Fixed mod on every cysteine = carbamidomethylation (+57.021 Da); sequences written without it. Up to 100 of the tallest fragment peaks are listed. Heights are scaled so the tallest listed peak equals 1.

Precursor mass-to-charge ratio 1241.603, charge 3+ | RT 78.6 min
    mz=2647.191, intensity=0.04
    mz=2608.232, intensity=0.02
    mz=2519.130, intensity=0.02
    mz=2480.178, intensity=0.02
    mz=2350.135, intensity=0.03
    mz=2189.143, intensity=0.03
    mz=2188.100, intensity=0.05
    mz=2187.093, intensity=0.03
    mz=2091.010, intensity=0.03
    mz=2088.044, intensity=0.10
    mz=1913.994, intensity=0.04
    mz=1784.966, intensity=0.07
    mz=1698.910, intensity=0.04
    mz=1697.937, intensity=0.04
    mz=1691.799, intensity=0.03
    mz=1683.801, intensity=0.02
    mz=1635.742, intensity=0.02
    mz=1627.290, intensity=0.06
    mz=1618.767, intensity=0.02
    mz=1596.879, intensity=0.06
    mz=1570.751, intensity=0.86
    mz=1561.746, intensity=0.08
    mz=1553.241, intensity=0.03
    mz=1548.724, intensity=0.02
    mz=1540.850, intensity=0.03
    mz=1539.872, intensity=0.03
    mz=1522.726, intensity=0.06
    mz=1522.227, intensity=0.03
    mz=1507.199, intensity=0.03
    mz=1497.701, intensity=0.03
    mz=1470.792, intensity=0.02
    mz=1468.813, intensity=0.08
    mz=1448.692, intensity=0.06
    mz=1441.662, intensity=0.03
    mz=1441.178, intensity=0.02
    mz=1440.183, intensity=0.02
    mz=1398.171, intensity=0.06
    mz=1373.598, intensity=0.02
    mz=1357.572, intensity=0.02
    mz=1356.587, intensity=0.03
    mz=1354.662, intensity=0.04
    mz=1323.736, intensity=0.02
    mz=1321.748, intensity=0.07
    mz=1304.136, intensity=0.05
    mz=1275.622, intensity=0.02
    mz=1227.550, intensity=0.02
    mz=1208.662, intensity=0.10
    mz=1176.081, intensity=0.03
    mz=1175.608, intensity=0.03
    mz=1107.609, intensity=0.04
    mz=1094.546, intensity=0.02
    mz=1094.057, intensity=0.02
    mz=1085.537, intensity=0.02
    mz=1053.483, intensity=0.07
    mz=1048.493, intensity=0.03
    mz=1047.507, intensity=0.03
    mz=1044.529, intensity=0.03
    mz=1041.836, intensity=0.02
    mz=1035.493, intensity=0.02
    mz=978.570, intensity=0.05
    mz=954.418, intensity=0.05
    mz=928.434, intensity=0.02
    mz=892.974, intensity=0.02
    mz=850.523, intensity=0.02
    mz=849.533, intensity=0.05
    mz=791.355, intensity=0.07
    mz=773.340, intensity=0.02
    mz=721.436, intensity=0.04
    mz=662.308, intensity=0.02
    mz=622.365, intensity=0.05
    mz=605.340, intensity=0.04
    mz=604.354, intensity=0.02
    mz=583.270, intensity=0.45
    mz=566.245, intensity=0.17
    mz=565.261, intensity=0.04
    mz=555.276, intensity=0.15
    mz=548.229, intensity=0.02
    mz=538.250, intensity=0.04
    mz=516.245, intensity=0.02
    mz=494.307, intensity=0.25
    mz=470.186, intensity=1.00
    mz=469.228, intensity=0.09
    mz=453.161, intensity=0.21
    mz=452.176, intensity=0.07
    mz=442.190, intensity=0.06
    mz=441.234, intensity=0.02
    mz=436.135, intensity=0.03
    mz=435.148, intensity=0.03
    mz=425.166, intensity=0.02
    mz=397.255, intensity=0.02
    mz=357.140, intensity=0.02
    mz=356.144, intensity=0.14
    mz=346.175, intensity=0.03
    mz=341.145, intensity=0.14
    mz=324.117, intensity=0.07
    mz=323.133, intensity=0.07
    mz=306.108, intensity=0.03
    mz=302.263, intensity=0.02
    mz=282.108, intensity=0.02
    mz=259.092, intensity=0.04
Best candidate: NPEEIPFTSTGAEYVCE[Methyl]STGAFLTEEKVQPHLK
Conf.: 0.99
Monoisotopic mass: 3721.7822 Da
Matched intensity: 83%
Taxon: Ectocarpus siliculosus
Peak identities: 397.255 y3, 494.307 y4, 622.365 y5, 721.436 y6, 849.533 y7, 978.570 y8, 1107.609 y9, 1208.662 y10, 1321.748 y11, 1468.813 y12, 1539.872 y13, 1596.879 y14, 1697.937 y15, 1784.966 y16, 892.974 y16^2, 2088.044 y18, 1044.529 y18^2, 2187.093 y19, 1094.057 y19^2, 2350.135 y20, 1175.608 y20^2, 1275.622 y22^2, 1304.136 y23^2, 1354.662 y24^2, 1398.171 y25^2, 1448.692 y26^2, 1522.227 y27^2, 1570.751 y28^2, 1627.290 y29^2, 1691.799 y30^2, 341.145 b3, 470.186 b4, 583.270 b5, 928.434 b8, 1373.598 b13, 1635.742 b15, 605.340 y5-17, 1085.537 y19-17^2, 1440.183 y26-17^2, 1561.746 y28-18^2, 1618.767 y29-17^2, 323.133 b3-18, 324.117 b3-17, 452.176 b4-18, 453.161 b4-17, 565.261 b5-18, 566.245 b5-17, 662.308 b6-18, 1227.550 b12-17, 1356.587 b13-17, 442.190 a4, 555.276 a5, 259.092 int EE, 346.175 int PFT, 356.144 int PEE, 469.228 int PEEI, 1522.726 y27^2 isotope, 2188.100 y19 isotope

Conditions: The sample comes from Ectocarpus siliculosus. Sample conditions: strain: Ec32; material: histones from isolated nuclei; extract: acid-extracted histones, SDS-PAGE gel band, protease digest. Proteins were digested with trypsin. The peptide ions were fragmented by HCD; the mass spectrometer was Q Exactive HF-X.